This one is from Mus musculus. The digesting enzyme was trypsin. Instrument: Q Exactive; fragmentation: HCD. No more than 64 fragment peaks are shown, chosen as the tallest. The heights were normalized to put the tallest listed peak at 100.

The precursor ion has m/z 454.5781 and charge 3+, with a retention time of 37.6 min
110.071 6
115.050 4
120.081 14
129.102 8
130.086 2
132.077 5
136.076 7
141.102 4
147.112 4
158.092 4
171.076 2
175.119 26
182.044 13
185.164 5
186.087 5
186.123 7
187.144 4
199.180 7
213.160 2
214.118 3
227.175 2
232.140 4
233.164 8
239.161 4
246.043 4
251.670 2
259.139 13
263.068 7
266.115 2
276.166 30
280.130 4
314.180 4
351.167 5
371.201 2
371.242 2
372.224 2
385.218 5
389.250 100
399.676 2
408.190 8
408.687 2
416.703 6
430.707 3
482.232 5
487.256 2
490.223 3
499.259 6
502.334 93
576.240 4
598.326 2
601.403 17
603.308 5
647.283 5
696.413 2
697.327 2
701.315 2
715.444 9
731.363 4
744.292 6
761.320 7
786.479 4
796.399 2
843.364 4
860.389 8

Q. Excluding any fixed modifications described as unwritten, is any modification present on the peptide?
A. Yes, the peptide has oxidation on M2 and a diglycine remnant of ubiquitin on K3.

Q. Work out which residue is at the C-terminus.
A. The residue is arginine (R).

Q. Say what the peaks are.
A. y_3 389.250; y_4 502.334; y_2 276.166; y_1 175.119; y_5 601.403; y_2-NH3 259.139; y_6 715.444; b_7 860.389; int. LI-CO 199.180; b_2 263.068; y_3-H2O++ 186.123; b_6 761.320; int. K[GG]AAN 499.259; b_6-NH3 744.292; int. VL-CO 185.164; int. AN 186.087; int. K[GG]AA 385.218; b_5 647.283; b_4 576.240; y_1-NH3 158.092; int. K[GG]A 314.180; b_7-NH3 843.364; y_7 786.479; int. NV 214.118; y_3-NH3 372.224; int. VL 213.160; y_4++ 251.670; int. LI 227.175; b_6-CH4SO 697.327; y_3-H2O 371.242

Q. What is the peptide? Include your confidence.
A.
1. DM[Oxidation]K[GG]AANVLITR (prob. 99%)

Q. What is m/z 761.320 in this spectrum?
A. At m/z 761.320 the ion is b_6, which denotes the first 6 residues (DMKAAN), charge 1+.

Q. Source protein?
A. Cyclin-dependent kinase 9 (Cdk9, Q99J95), residues 149 to 159.

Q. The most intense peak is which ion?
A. That's y_3 at m/z 389.250, in other words the last 3 residues (ITR), charge 1+.